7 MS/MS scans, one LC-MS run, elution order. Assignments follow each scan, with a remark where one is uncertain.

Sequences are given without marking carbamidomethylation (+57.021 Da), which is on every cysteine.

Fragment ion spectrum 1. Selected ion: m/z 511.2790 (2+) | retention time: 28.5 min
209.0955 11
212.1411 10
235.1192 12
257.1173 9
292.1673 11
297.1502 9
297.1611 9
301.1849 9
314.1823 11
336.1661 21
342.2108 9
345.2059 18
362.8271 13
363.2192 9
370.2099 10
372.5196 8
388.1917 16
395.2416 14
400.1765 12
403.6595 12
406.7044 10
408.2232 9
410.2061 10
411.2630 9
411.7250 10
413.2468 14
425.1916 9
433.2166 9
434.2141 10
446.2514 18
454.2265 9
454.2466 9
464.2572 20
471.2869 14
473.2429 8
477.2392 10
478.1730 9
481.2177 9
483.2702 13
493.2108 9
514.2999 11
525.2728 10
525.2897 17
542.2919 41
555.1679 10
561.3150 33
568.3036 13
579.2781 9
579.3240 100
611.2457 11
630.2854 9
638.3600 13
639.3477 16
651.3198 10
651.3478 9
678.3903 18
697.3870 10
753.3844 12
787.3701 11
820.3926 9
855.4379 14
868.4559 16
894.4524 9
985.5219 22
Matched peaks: -
Best hit: unassigned

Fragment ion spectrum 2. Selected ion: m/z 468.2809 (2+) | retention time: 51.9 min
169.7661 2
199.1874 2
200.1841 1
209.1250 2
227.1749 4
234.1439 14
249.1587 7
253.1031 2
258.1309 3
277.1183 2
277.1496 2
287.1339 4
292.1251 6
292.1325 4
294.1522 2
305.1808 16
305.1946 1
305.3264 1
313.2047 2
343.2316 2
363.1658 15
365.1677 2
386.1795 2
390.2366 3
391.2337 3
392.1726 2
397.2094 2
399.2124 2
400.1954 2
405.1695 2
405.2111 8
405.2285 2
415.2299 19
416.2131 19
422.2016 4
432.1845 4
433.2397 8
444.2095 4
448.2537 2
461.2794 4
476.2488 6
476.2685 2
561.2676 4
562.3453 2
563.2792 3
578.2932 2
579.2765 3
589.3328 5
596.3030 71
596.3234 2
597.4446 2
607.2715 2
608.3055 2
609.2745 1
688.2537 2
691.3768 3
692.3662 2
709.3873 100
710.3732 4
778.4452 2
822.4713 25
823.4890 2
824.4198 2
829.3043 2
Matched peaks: -
Best hit: none found

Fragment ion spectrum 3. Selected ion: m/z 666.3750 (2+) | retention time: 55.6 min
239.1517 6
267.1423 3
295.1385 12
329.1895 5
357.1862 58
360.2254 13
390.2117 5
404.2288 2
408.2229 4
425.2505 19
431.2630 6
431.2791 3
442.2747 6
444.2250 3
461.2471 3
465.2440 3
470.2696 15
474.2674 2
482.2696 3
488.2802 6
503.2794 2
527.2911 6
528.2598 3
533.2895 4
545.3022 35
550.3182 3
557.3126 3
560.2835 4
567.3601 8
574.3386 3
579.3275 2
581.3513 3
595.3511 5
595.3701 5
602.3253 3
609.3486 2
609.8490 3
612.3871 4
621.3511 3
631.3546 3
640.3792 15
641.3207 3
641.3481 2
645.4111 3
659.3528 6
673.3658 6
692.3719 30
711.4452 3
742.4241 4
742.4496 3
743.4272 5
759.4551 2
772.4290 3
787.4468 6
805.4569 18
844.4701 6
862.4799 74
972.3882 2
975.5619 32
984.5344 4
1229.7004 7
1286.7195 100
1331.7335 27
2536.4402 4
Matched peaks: -
Best hit: no peptide assigned

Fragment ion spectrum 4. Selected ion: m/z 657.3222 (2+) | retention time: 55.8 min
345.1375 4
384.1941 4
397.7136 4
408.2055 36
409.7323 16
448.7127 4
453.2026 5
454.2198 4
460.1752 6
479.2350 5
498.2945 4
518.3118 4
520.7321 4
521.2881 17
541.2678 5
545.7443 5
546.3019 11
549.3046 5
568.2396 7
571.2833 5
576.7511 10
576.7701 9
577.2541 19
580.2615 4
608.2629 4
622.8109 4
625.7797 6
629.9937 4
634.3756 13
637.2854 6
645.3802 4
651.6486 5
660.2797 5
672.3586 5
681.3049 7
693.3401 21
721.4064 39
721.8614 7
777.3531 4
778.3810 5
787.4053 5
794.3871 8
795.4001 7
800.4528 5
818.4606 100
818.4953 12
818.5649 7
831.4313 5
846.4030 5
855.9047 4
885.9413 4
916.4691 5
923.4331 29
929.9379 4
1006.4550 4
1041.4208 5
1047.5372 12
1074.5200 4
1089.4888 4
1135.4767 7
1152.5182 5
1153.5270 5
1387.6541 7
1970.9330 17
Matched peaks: -
Best hit: no confident match

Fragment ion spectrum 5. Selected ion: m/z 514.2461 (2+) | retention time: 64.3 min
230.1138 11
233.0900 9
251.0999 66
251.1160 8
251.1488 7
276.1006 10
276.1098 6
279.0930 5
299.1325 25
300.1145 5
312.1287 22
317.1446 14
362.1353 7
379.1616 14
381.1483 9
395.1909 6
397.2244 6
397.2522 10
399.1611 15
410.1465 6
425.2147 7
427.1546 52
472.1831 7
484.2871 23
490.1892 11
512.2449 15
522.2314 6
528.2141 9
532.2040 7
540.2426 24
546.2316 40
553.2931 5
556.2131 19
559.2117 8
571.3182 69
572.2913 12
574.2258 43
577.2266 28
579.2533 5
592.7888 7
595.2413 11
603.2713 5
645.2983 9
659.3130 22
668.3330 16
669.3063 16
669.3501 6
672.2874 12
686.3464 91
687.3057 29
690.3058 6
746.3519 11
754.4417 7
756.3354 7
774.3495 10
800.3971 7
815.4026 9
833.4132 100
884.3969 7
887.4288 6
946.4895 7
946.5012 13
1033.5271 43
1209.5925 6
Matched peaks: -
Best hit: no reliable match

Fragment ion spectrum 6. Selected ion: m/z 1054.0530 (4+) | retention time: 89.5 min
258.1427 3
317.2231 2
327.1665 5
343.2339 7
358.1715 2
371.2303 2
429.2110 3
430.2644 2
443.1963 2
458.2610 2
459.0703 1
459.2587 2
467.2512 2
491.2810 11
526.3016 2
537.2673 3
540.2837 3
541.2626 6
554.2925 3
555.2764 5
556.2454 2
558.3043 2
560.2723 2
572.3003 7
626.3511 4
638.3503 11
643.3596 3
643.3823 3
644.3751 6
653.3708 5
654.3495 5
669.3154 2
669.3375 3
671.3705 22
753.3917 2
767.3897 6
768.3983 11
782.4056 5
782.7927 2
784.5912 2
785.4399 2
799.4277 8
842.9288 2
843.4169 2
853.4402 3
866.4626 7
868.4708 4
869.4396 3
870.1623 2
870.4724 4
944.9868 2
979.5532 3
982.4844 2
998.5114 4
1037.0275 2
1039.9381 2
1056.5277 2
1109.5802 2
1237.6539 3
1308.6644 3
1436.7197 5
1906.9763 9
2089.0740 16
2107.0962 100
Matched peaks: -
Best hit: unassigned
Several fragments fit a peptide of similar m/z: ISGLSNVQAEELVEFSSGIK, charge 2, m/z 1054.05; its peaks: 258.1427 (b3), 371.2303 (b4), 458.2610 (b5), 491.2810 (y5), 572.3003 (b6), 638.3503 (y6), 671.3705 (b7), 767.3897 (y7), 799.4277 (b8), 866.4626 (y8), 870.4724 (b9), 1308.6644 (y12), 1436.7197 (y13), 1906.9763 (y18)

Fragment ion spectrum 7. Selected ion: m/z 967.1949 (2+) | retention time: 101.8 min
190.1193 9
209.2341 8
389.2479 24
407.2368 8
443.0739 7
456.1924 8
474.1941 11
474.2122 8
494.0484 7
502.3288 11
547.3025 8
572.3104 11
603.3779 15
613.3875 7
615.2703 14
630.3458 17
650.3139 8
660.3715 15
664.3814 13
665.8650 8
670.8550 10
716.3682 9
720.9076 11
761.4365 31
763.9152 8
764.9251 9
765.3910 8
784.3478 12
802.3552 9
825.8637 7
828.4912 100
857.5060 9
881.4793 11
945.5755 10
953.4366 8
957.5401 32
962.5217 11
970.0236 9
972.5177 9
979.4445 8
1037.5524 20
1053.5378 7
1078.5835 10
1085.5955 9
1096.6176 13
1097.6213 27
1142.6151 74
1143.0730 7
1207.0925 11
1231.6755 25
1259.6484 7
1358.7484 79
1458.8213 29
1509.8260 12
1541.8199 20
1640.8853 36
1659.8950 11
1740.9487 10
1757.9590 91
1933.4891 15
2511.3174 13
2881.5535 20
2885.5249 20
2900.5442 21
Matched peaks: -
Best hit: no reliable match

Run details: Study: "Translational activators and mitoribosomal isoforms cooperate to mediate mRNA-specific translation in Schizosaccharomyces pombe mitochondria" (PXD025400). Sample organism: Schizosaccharomyces pombe 927. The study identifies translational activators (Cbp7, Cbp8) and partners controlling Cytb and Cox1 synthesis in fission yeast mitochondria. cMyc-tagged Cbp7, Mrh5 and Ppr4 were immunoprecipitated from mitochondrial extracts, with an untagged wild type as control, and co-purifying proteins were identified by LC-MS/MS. Experimental condition: material: mitochondria; extract: anti-cMyc immunoprecipitate. Protein digestion was performed with trypsin. Instrument | timsTOF Pro.